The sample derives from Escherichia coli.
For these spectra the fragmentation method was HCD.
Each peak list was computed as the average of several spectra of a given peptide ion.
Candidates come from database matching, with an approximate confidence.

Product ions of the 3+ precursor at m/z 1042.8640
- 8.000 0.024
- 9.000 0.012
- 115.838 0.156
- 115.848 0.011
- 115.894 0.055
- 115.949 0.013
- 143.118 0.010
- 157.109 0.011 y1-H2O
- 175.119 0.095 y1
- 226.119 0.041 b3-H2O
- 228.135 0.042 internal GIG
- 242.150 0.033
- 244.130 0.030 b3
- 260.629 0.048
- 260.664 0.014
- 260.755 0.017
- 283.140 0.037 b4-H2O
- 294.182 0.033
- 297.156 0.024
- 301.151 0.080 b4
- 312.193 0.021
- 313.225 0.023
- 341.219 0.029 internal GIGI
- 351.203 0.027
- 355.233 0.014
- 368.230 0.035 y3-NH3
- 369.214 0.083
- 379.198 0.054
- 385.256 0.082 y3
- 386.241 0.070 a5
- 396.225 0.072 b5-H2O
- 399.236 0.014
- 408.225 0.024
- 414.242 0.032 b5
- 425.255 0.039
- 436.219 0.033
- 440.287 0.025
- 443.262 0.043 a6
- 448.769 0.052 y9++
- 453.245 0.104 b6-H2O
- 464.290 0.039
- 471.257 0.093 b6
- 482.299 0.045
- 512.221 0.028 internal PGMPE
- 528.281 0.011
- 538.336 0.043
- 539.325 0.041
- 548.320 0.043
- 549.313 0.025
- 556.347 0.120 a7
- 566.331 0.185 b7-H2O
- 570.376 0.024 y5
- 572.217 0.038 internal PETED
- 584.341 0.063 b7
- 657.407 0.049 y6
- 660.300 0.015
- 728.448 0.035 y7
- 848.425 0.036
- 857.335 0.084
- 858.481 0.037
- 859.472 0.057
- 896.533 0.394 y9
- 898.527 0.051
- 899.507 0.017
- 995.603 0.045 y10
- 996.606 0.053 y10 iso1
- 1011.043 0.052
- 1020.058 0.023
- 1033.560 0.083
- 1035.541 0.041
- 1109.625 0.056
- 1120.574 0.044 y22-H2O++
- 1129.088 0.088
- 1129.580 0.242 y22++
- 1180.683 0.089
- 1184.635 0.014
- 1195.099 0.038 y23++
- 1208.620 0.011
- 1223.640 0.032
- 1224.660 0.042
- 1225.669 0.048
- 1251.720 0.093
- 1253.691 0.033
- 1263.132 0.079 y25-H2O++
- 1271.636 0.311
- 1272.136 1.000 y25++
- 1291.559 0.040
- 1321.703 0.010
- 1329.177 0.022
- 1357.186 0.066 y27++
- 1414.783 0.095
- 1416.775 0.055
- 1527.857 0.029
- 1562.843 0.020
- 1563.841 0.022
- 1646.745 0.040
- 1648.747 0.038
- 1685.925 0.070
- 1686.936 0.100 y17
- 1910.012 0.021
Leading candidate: GSVGIGIPGMPETEDGTLYAAN[Deamidated]VPAASGKPLR, confident
PTMs: deamidation on N22
Molecular formula: C136H220N36O46S
Matched intensity: 56%
Bonds covered: 15 of 31
Taxon: Escherichia coli
Order not shown by the fragments: G1-V3, P8-G9, P11-D15, G16-N22, P24-A25, G28-K29, P30-L31